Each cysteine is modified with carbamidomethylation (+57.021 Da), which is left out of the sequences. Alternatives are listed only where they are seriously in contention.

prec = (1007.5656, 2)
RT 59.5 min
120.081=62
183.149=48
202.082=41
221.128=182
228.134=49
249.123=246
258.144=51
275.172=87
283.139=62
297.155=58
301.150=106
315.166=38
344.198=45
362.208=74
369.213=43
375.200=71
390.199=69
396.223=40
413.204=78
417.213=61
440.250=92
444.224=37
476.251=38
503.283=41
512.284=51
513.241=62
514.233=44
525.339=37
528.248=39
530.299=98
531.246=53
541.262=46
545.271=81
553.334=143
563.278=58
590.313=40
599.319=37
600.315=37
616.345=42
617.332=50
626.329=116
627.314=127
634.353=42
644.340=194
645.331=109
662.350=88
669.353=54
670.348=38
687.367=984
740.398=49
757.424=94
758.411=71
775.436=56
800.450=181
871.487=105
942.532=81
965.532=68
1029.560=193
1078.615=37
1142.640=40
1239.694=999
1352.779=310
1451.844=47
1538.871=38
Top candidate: TFINSVLPISAALPSLDQK (99%)
Chemical formula: C92H152N22O28 | Monoisotopic mass: 2013.1146 Da | Species: Homo sapiens
What each peak is:
* 1239.694 = y12
* 687.367 = y6
* 1352.779 = y13
* 249.123 = b2
* 644.340 = b6-H2O
* 1029.560 = y10
* 221.128 = a2
* 800.450 = y7
* 553.334 = int. PISAAL
* 645.331 = b6-NH3
* 301.150 = int. NSV
* 871.487 = y8
* 757.424 = b7-H2O
* 440.250 = int. PISAA
* 662.350 = b6
* 275.172 = y2
* 942.532 = y9
* 545.271 = b5-H2O
* 413.204 = int. PSLD
* 362.208 = b3
* 758.411 = b7-NH3
* 375.200 = int. FIN
* 390.199 = y3
* 283.139 = int. NSV-H2O
* 120.081 = imm(F)
* 563.278 = b5
* 297.155 = int. INS-H2O
* 775.436 = b7
* 669.353 = y6-H2O
* 258.144 = y2-NH3
* 228.134 = int. IN
* 1451.844 = y14
* 541.262 = int. PSLDQ
* 344.198 = b3-H2O
* 369.213 = int. PISA
* 634.353 = a6
* 503.283 = y4
* 202.082 = int. NS
* 590.313 = y5
* 1142.640 = y11
* 476.251 = b4
* 315.166 = int. INS
* 1538.871 = y15

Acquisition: Sampled organism(s): Homo sapiens. Fragmented using HCD.